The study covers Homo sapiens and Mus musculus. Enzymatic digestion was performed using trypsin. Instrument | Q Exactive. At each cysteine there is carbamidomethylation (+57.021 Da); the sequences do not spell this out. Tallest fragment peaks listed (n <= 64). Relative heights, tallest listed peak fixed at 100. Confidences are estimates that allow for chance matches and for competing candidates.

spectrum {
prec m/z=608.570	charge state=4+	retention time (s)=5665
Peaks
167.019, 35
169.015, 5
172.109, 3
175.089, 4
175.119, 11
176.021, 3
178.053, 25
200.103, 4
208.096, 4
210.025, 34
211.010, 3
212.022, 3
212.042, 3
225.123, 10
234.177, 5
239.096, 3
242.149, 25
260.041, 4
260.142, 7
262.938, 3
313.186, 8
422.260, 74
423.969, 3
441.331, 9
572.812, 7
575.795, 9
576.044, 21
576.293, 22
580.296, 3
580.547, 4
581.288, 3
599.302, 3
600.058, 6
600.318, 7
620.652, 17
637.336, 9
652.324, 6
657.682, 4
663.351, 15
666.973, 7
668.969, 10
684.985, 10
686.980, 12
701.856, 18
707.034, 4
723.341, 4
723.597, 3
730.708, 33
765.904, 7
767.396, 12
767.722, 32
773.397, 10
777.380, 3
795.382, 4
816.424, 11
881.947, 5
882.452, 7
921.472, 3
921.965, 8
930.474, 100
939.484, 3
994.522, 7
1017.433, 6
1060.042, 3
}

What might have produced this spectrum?
IQAMKPMTKEEWDARQSIIR
Reliability: confident, 99%

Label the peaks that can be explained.
y1+ 175.12; y7++ 422.26; y9++ 572.81; y10++ 637.34; y11++ 701.86; y12++ 765.90; y13++ 816.42; y14++ 881.95; y15++ 930.47; y15+++ 620.65; y16++ 994.52; y16+++ 663.35; y17++ 1060.04; y17+++ 707.03; y18+++ 730.71; y19+++ 773.40; y19++++ 580.30; b2+ 242.15; b3+ 313.19; y15-H2O++ 921.47; y15-NH3++ 921.97; b2-NH3+ 225.12; int(QA-CO) 172.11; int(QA) 200.10; int(MK) 260.14; y19++++ M+1 580.55; y14++ M+1 882.45